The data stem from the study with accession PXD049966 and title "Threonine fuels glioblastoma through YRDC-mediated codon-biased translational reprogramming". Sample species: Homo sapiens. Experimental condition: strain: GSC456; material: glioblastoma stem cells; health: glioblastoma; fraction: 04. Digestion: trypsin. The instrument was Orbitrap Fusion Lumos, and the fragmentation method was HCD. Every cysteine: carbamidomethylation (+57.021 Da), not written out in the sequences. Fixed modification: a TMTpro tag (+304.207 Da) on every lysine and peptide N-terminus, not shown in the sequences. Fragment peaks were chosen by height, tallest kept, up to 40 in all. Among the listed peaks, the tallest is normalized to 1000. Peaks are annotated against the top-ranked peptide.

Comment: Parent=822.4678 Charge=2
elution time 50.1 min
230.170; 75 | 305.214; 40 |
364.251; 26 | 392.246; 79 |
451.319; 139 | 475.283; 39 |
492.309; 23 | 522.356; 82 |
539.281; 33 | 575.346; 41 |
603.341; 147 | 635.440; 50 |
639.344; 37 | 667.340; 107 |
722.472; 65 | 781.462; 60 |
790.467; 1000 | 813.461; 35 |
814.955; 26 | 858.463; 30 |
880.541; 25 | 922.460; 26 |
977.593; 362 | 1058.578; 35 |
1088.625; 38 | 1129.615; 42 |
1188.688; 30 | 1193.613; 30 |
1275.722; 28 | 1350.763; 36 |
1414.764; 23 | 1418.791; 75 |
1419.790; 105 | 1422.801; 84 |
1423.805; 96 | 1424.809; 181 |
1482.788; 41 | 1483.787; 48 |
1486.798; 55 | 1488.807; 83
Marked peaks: tag ion (305.214); a1 (364.251); b1 (392.246); y1 (451.319); b2-CH4SO (475.283); y2 (522.356); b2 (539.281); b3-CH4SO (603.341); y3 (635.440); a3 (639.344); b3 (667.340); y4 (722.472); parent-CH4SO^2 (790.467); parent-H2O^2 (813.461); b6-CH4SO (858.463); y6 (880.541); b6 (922.460); y7 (977.593); b8-CH4SO (1058.578); y8-NH3 (1088.625); b9-CH4SO (1129.615); y9-CH4SO (1188.688); b9 (1193.613)
What it could be:
1. SM(ox)QPGTSLAK: 99%
Calculated monoisotopic mass: 1642.9209 Da
Matched intensity: 70%
Bonds covered: 8 of 9
Measured neutral mass: 1642.921 Da
Residues whose order the peaks leave open: G5-T6